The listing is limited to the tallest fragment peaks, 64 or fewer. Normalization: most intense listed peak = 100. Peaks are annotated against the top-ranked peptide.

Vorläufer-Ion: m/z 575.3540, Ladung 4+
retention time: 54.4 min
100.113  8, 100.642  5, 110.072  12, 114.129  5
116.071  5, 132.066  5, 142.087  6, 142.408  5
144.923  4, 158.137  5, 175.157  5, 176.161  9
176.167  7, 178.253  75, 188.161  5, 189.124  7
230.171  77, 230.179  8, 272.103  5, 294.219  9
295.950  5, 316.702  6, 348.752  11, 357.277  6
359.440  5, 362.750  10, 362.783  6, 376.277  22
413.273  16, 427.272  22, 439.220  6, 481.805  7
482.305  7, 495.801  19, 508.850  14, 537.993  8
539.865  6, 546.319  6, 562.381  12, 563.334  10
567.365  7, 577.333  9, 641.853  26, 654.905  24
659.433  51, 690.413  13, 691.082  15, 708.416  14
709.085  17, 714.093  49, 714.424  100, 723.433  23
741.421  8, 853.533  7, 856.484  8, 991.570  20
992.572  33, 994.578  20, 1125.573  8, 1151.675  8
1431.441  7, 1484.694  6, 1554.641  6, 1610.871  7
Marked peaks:
110.072  Imm-H
230.171  cleaved tag
294.219  b(1)++
362.750  b(2)++
376.277  y(1)
427.272  b(3)++
495.801  b(4)++
508.850  y(5)++
562.381  y(3)
577.333  b(5)++
641.853  b(6)++
654.905  y(7)++
659.433  y(4)
714.424  y(8)-H2O++
723.433  y(8)++
853.533  b(3)
856.484  y(10)++
Best hit: [TMT6plex]-K[TMT6plex]HEHYEK[TMT6plex]PSVK[TMT6plex]
Confidence: very strong
Alternatives: none in contention
Elemental formula: C94[13C]16H176N22[15N]4O26; Cleavages seen: 9 of 10; Observed mass: 2297.387 Da

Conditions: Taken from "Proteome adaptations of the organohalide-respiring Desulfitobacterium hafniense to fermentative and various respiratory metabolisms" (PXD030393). Taxon: Desulfitobacterium hafniense DCB-2. Conditions of this sample: strain: DCB-2; material: cells; extract: OFF-Gel peptide fraction; fraction: 11. For digestion, trypsin was used. Setup: Orbitrap Fusion Lumos, HCD.